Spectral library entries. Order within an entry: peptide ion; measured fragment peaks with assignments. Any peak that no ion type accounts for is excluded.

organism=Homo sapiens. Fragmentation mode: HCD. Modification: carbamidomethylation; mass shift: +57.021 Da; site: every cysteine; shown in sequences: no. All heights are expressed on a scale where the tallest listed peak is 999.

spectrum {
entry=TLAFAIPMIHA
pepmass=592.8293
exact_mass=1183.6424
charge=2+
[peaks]
110.071 (Intensität 189) Imm-H
120.081 (Intensität 999) Imm-F
187.144 (Intensität 774) a2
191.117 (Intensität 59) int(AF-28)
197.128 (Intensität 86) b2-18
215.138 (Intensität 448) b2
219.112 (Intensität 105) int(AF)
227.113 (Intensität 292) y2
268.167 (Intensität 36) b3-18
286.175 (Intensität 141) b3
290.150 (Intensität 84) int(AFA)
340.197 (Intensität 96) y3
342.185 (Intensität 35) int(IPM)
479.243 (Intensität 71) int(PMIH)
568.288 (Intensität 510) y5
681.368 (Intensität 74) y6
752.406 (Intensität 82) y7
970.515 (Intensität 129) y9
}
ID confidence: high